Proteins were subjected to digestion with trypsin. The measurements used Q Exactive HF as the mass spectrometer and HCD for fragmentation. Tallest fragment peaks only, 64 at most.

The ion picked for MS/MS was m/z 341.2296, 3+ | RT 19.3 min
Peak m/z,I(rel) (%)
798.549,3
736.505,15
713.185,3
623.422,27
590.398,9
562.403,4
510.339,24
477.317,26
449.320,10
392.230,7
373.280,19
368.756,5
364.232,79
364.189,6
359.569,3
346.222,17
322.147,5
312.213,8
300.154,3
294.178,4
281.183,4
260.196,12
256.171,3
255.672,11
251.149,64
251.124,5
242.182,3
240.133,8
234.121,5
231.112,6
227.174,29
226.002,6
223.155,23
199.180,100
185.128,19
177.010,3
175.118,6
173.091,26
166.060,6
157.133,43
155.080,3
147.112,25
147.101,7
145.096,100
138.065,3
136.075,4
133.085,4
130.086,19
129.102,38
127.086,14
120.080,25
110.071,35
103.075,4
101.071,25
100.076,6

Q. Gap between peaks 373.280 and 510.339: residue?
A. The residue mass of histidine (H) is 137.059, which matches the gap of 137.059.

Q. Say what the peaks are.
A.
mz,ion
147.112,y1 +K
260.196,y2 +L
373.280,y3 +L
510.339,y4 +H
255.672,y4++
623.422,y5 +I
312.213,y5++
736.505,y6 +L
368.756,y6++
173.091,b2 +TA
129.102,y1-H2O
130.086,y1-NH3
155.080,b2-H2O
145.096,a2
364.232,internal LIH
477.317,internal LLIH
110.071,imm. H

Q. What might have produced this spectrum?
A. TALLIHLLK
Confidence in the match: near certain
Runners-up: n/a

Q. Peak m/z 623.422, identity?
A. At m/z 623.422: y5, corresponding to the last 5 residues (IHLLK), charge 1+.

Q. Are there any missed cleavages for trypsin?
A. It has none.